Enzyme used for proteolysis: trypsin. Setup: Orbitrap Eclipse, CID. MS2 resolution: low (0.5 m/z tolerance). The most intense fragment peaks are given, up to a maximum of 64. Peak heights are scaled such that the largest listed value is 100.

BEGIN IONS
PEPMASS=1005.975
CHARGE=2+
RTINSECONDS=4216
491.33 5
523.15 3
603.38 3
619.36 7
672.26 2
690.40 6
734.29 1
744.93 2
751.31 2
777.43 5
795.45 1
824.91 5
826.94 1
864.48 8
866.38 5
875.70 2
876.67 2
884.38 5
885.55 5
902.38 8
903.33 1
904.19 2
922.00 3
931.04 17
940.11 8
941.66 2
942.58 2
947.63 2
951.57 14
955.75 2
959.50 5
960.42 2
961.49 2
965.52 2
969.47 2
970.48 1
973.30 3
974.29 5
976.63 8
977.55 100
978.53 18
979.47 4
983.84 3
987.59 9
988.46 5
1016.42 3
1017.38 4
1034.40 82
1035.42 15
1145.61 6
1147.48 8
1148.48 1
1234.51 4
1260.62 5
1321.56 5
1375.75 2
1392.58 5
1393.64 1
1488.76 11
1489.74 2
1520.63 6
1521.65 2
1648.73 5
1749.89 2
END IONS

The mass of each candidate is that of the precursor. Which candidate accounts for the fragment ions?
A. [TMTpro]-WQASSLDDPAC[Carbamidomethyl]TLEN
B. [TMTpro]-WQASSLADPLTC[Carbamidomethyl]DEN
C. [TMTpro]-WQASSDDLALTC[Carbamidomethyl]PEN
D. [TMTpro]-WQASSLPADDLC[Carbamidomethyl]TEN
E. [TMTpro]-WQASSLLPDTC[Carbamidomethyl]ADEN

Candidate D. b and y ion matches: 14 for A, 15 for B, 12 for C, 21 for D and 13 for E.

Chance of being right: 99%
Interpreted peaks: 977.55 [b6]; 1034.40 [y9]; 978.53 [b6 isotope]; 1035.42 [y9 isotope]; 1488.76 [b11]; 864.48 [b5]; 1147.48 [y10]; 619.36 [b2]; 1520.63 [y14]; 690.40 [b3]; 1145.61 [b8]; 959.50 [b6-H2O]; 1321.56 [y12]; 1392.58 [y13]; 1648.73 [b12]; 777.43 [b4]; 1260.62 [b9]; 491.33 [b1]; 866.38 [y7]; 1234.51 [y11]; 1017.38 [y9-NH3]; 1016.42 [y9-H2O]; 523.15 [y4]; 1489.74 [b11 isotope]; 1521.65 [y14 isotope]; 1375.75 [b10]; 672.26 [b3-H2O]; 1749.89 [b13]; 751.31 [y6]; 1393.64 [y13 isotope]; 1148.48 [y10 isotope]